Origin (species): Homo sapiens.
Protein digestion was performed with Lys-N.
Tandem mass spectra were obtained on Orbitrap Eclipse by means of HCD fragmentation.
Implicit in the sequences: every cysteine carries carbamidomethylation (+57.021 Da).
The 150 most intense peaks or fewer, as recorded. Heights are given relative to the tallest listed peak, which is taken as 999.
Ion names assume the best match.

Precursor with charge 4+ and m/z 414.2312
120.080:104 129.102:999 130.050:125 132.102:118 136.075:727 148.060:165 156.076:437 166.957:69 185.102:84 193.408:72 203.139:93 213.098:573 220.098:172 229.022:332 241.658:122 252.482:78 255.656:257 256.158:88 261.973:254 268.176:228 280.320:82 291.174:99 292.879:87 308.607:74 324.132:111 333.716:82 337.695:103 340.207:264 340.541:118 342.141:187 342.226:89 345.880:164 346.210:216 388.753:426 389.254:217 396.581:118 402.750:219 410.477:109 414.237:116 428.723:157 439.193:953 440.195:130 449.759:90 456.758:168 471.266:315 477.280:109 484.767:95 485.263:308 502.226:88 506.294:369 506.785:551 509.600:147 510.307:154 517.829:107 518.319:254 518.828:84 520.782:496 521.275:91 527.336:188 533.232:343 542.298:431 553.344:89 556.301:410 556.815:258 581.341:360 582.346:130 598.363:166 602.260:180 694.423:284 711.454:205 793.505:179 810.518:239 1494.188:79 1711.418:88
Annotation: 156.076 y1 | 213.098 y2 | 342.141 y3 | 439.193 y4 | 220.098 y4^2+ | 602.260 y5 | 527.336 b4 | 598.363 b5 | 711.454 b6 | 810.518 b7 | 324.132 y3-H2O | 268.176 b2-NH3 | 510.307 b4-NH3 | 255.656 b4-NH3^2+ | 581.341 b5-NH3 | 291.174 b5-NH3^2+ | 694.423 b6-NH3 | 793.505 b7-NH3 | 517.829 b9-H2O^2+ | 518.319 b9-NH3^2+ | 136.075 imm. Y | 256.158 b4-NH3^2+ isotope | 440.195 y4 isotope | 582.346 b5-NH3 isotope
Candidates:
#1 KRIEAIVKNYPEGH | firm
PTMs: none
Formula: C74H120N22O21
Theoretical neutral mass: 1652.8998 Da
Precursor error: -2.5 ppm
Cleavages seen: 9 of 13
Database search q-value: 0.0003
Protein: NADH dehydrogenase [ubiquinone] flavoprotein 2, mitochondrial (NDUFV2, P19404)
Residues: 61-74
Measured neutral mass: 1652.896 Da
Residues whose order the peaks leave open: K1-E4, K8-N9